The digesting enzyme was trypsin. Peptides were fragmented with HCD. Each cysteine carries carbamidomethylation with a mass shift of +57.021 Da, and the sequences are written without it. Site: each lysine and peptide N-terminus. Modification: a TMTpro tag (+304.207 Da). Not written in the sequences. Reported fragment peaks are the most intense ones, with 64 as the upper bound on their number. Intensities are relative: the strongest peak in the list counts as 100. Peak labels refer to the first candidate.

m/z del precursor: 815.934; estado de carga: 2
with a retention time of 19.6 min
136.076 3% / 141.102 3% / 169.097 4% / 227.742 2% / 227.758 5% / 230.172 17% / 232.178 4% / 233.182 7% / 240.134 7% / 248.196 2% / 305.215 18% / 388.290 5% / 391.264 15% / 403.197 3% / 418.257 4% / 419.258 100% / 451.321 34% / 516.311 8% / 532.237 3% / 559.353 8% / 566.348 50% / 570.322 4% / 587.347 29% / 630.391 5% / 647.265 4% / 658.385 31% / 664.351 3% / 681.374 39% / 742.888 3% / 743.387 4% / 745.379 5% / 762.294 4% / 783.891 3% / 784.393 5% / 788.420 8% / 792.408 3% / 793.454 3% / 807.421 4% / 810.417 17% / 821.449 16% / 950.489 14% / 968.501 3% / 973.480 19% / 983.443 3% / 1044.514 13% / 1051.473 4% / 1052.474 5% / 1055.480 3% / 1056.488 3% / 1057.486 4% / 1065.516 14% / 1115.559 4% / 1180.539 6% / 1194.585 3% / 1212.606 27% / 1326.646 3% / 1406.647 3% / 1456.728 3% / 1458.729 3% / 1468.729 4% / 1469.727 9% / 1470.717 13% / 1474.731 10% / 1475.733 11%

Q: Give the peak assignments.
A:
y1: 451.321
y2: 566.348
y3: 681.374
y4: 810.417
y5: 973.480
y6: 1044.514
y7: 1115.559
y8: 1212.606
b1: 419.258
b2: 516.311
b3: 587.347
b4: 658.385
b5: 821.449
b6: 950.489
b7: 1065.516
b8: 1180.539
y3-NH3: 664.351
y4-H2O: 792.408
b3-NH3: 570.322
a1: 391.264
a3: 559.353
a4: 630.391
a5: 793.454
precursor-NH3 2+: 807.421
PA-CO internal: 141.102
PA internal: 169.097
PAA internal: 240.134
PAAY internal: 403.197
PAAYE internal: 532.237
PAAYEN(deam) internal: 647.265
imm(Y): 136.076
tag ion: 305.215

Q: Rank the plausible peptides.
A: NPAAYEN(deam)DK, probability 99%

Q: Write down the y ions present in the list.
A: y1, y2, y3, y4, y5, y6, y7 and y8.

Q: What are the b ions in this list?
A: b1, b2, b3, b4, b5, b6, b7 and b8.

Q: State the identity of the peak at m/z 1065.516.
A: mz=1065.516; ion=b7; description=the first 7 residues (NPAAYEN), charge 1+

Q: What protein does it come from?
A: Cytochrome b-c1 complex subunit 8 (UQCRQ, O14949), residues 74 to 82.